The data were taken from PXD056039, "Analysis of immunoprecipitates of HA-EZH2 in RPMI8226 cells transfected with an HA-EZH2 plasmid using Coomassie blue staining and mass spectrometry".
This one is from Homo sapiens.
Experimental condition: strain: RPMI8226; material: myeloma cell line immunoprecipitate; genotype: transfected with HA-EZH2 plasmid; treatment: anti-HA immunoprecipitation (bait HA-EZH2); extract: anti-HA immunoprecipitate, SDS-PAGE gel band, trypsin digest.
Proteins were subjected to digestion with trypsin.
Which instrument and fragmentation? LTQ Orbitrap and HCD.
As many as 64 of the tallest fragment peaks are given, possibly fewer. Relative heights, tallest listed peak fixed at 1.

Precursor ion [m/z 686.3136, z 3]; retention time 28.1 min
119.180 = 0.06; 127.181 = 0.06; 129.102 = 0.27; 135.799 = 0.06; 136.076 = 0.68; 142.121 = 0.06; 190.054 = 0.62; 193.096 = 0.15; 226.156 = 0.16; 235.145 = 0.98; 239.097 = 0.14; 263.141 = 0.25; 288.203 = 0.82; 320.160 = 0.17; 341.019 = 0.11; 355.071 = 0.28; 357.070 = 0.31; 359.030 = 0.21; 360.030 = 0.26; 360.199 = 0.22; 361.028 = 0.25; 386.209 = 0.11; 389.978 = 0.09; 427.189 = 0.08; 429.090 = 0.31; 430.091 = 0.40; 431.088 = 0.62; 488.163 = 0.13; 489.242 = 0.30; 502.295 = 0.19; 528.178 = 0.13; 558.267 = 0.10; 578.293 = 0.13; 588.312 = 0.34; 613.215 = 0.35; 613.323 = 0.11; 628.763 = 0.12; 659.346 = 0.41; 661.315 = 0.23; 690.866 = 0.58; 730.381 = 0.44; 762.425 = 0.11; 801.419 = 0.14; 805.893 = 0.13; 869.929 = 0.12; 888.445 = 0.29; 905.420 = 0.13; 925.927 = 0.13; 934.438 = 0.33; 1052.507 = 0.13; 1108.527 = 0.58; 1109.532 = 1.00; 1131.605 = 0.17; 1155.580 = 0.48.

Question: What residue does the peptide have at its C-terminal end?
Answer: Arginine, symbol R.

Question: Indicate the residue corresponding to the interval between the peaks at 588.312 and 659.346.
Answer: Observed difference: 71.034. Matching residue: alanine (A). Residue mass: 71.037.

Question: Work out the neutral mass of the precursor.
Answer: It is 2055.919 Da, since (m/z − 1.00728) × 3 gives that value.

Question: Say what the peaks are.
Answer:
b1: 190.054
y14(2+): 690.866
y12: 1155.580
y7: 730.381
y6: 659.346
b5-64: 613.215
y5: 588.312
y18(2+): 934.438
y4: 489.242
y3: 360.199
y8: 801.419
int. EEND: 488.163
y12(2+): 578.293
y18-17(2+): 925.927
y17(2+): 869.929
b11(2+): 628.763

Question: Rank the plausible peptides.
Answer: (ac)-M(ox)EENDPKPGEAAAAVEGQR
Confidence in the match: firm, 99%
Close rivals: none

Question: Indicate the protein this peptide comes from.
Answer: Homeobox protein engrailed-2 (EN2, P19622), residues 1 to 19.